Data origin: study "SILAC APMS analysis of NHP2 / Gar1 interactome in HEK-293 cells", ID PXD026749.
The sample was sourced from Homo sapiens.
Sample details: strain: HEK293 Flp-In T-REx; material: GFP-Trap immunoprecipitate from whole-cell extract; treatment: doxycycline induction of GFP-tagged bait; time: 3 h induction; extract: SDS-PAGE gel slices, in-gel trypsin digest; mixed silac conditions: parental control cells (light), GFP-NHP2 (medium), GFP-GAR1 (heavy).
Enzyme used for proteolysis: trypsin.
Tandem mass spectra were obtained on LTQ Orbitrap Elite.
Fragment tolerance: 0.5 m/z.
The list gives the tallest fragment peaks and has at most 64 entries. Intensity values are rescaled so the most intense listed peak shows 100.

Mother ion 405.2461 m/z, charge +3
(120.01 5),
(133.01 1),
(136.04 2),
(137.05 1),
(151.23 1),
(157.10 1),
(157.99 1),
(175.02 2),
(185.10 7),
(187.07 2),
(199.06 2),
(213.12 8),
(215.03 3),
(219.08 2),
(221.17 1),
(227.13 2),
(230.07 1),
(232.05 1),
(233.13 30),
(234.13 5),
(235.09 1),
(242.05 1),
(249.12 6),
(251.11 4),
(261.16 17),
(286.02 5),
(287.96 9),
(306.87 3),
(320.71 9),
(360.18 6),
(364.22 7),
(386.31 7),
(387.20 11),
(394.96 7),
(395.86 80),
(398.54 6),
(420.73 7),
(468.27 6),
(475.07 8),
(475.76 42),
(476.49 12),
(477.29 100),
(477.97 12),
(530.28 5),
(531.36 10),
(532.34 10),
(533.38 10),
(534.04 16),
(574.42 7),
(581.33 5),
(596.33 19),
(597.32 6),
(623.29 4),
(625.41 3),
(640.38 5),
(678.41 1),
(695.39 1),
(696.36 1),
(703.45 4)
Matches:
  FLLHEPIVNK[+4.0251]: almost certain, 99%
Elemental formula: C58H88[2H]4N14O14 | Mass error: -0.3 ppm | Bond coverage: 8 of 9 | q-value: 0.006 | Source protein: Pescadillo homolog (PES1, O00541) | Protein positions: 72-81 | Organism: Homo sapiens | Order not fixed by the main ion series: N9-K10
Peak annotations: 364.22 [y3] | 477.29 [y4] | 574.42 [y5] | 287.96 [y5++] | 703.45 [y6] | 420.73 [y7++] | 534.04 [y9++] | 261.16 [b2] | 640.38 [b5] | 320.71 [b5++] | 475.76 [b8++] | 233.13 [a2]